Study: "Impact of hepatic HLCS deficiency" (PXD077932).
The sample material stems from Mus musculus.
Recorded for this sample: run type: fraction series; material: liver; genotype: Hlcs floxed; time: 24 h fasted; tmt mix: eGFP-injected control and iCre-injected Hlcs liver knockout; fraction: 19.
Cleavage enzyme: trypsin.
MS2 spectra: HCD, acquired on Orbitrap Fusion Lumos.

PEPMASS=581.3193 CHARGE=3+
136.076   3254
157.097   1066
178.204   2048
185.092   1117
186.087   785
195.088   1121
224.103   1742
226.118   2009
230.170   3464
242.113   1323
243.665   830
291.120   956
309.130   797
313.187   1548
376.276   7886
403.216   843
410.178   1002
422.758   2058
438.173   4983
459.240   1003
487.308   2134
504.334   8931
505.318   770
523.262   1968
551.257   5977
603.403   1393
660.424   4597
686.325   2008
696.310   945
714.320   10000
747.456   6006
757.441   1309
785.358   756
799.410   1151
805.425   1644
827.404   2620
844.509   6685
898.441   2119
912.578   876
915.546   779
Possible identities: {"HGNEIYIAPSGVQK(tmt)": "firm, 99%"}
Formula: C75[13C]4H125N20[15N]O23; Matched intensity: 86%; Backbone bonds with an ion: 12 of 13; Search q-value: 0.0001; From protein: Methylthioribulose-1-phosphate dehydratase (Apip, Q9WVQ5); Position in protein: 51-64; Species: Mus musculus
Identified fragments:
136.076   3254 Y immonium
157.097   1066 internal GV
178.204   2048 unassigned
185.092   1117 internal PS
186.087   785 unassigned
195.088   1121 b2
224.103   1742 internal PSG-H2O
226.118   2009 unassigned
230.170   3464 cleaved tag
242.113   1323 internal PSG
243.665   830 unassigned
291.120   956 b3-H2O
309.130   797 b3
313.187   1548 unassigned
376.276   7886 y1
403.216   843 unassigned
410.178   1002 a4
422.758   2058 y6++
438.173   4983 b4
459.240   1003 unassigned
487.308   2134 y2-NH3
504.334   8931 y2
505.318   770 unassigned
523.262   1968 a5
551.257   5977 b5
603.403   1393 y3
660.424   4597 y4
686.325   2008 a6
696.310   945 b6-H2O
714.320   10000 b6
747.456   6006 y5
757.441   1309 unassigned
785.358   756 unassigned
799.410   1151 a7
805.425   1644 unassigned
827.404   2620 b7
844.509   6685 y6
898.441   2119 b8
912.578   876 unassigned
915.546   779 y7